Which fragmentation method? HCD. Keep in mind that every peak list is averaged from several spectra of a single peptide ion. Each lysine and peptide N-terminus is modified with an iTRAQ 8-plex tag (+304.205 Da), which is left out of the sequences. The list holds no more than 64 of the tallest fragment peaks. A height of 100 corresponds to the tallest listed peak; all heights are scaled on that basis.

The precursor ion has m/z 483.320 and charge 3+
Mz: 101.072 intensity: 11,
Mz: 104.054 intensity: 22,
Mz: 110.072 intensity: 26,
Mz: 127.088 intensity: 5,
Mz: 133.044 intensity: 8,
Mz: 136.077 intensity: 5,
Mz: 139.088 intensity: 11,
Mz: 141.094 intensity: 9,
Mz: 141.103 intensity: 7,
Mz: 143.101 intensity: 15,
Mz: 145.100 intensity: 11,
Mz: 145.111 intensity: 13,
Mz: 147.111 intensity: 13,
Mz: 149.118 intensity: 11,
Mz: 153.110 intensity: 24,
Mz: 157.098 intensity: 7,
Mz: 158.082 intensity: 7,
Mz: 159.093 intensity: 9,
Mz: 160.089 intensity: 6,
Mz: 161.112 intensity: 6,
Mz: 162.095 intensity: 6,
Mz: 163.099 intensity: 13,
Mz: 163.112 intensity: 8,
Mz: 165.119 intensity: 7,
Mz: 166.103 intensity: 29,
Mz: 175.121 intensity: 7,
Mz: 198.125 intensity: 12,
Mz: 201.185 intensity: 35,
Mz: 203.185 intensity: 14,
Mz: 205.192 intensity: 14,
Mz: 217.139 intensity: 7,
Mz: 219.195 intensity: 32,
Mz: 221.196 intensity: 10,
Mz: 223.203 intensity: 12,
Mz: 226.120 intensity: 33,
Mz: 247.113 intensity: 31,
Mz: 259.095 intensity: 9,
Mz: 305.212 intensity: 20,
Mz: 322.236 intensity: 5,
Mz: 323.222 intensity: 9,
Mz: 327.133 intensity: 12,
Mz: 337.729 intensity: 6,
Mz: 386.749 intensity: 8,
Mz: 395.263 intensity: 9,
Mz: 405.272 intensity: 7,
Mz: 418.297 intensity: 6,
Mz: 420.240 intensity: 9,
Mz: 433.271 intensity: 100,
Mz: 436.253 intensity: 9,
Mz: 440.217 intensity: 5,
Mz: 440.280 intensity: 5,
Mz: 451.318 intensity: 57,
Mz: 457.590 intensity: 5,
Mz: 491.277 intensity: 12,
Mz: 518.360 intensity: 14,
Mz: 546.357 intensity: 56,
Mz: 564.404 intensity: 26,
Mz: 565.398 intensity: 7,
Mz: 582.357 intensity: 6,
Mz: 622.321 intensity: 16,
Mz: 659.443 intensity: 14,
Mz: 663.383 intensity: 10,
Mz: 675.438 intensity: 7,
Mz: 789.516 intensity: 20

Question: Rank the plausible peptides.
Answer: QLIPQLK (very high, 99%)

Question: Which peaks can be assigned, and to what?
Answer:
451.318  y1
564.404  y2
789.516  y4
395.263  y4^2+
433.271  b1
546.357  b2
659.443  b3
675.438  y3-NH3
386.749  y4-NH3^2+
405.272  a1
518.360  a2
101.072  Q immonium
305.212  intact tag
565.398  y2 M+1